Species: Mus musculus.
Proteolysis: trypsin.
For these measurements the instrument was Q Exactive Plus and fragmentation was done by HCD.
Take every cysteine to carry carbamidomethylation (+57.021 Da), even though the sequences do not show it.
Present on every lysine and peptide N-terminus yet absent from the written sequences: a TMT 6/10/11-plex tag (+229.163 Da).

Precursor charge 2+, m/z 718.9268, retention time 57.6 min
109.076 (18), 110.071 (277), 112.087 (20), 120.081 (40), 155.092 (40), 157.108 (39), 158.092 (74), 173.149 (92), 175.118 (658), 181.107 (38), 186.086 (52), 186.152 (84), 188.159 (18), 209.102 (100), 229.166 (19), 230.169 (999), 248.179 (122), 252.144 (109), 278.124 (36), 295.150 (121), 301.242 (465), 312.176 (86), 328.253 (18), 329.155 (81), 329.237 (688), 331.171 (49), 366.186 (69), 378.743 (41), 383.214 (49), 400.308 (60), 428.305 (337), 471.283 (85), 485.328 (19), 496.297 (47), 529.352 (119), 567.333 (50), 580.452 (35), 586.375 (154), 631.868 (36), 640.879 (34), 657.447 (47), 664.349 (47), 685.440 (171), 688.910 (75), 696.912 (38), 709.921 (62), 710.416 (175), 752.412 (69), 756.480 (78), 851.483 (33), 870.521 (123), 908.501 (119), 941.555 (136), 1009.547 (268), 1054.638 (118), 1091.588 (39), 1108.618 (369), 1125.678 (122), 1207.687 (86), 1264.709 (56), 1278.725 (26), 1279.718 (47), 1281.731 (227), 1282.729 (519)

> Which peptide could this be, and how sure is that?
VVTGVANALAHR
Confidence in the match: near certain, 99%

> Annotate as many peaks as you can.
230.169 whole tag
329.237 b1
175.118 y1
301.242 a1
1108.618 y11
428.305 b2
110.071 imm H
1009.547 y10
710.416 prec-NH3^2+
685.440 b5
586.375 b4
941.555 b8
870.521 b7
1125.678 b10
295.150 y2-NH3
908.501 y9
529.352 b3
1054.638 b9
209.102 AH internal
312.176 y2
756.480 b6
158.092 y1-NH3
366.186 y3-NH3
752.412 y7
709.921 prec-H2O^2+
400.308 a2
186.086 AN internal
567.333 y5
383.214 y3
496.297 y4
657.447 a5
664.349 y6-NH3
1091.588 y11-NH3
157.108 y1-H2O
181.107 AH-CO internal
631.868 b11^2+
851.483 y8
112.087 imm R-NH3

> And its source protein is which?
Hemoglobin fetal subunit beta (P02081, Bos taurus), residues 132 to 143.

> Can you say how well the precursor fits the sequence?
By calculation the m/z is 718.9304, which means an error of -5.0 ppm.

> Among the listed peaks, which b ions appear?
b1, b2, b3, b4, b5, b6, b7, b8, b9, b10 and b11.